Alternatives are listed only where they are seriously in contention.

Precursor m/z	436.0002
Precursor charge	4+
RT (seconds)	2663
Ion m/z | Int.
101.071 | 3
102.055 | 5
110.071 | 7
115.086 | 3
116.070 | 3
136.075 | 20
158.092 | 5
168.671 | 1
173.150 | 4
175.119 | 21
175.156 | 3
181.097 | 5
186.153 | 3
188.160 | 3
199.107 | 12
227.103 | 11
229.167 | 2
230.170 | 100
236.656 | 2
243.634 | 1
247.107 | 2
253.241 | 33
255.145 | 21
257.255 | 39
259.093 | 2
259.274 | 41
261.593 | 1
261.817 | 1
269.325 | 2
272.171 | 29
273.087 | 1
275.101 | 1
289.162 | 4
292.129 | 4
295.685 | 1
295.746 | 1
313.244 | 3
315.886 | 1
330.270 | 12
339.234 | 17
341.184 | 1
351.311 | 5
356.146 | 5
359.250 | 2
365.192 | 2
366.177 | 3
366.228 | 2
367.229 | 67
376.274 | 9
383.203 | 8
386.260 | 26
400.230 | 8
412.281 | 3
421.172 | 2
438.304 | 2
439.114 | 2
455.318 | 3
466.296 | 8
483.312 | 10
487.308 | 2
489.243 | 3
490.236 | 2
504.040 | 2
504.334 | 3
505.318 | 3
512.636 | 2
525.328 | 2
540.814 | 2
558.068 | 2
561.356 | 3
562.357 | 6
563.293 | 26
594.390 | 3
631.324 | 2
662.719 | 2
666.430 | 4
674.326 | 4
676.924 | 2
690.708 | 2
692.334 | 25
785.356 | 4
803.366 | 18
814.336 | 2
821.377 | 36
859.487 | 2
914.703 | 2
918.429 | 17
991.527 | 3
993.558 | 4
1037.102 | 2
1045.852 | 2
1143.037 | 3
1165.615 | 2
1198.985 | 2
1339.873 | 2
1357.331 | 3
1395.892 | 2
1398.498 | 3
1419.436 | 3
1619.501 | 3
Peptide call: (tmt)-HVK(tmt)PEEYQPR (confident, 99%)
Molecular formula: C73[13C]8H127N19[15N]2O21
Calculated mass: 1739.9724 Da
Precursor error: -0.4 ppm
Matched intensity: 60%
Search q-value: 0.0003
Protein: Actin-modulator (MGAL_10B052904, A0A8B6HHG6)
Protein's organism: Mytilus galloprovincialis
Neutral mass: 1739.972 Da
Order not shown by the fragments: none
Peak identities: imm Q = 101.071, imm E = 102.055, imm H = 110.071, imm Y = 136.075, y1-NH3 = 158.092, y1 = 175.119, PE-CO internal = 199.107, PE internal = 227.103, intact tag = 230.170, y2-NH3 = 255.145, EE internal = 259.093, y2 = 272.171, YQ internal = 292.129, a1 = 339.234, PEE internal = 356.146, b1 = 367.229, y3-NH3 = 383.203, y3 = 400.230, b3²⁺ = 412.281, EYQ internal = 421.172, a2 = 438.304, K(tmt)P internal = 455.318, b2 = 466.296, b5²⁺ = 525.328, y4 = 563.293, y5-H2O = 674.326, y5 = 692.334, y6-H2O = 803.366, y6 = 821.377, y7 = 918.429

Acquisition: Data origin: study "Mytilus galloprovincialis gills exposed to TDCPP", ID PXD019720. This sample is of Mytilus galloprovincialis origin. Sample conditions: run type: fraction series; material: gills; mixed conditions: control, solvent control (acetone) and TDCPP 10 µg/L at 7 and 28 days; extract: high pH reversed-phase peptide fraction; fraction: fraction 4. Cleaved with trypsin. Measured on LTQ Orbitrap Elite.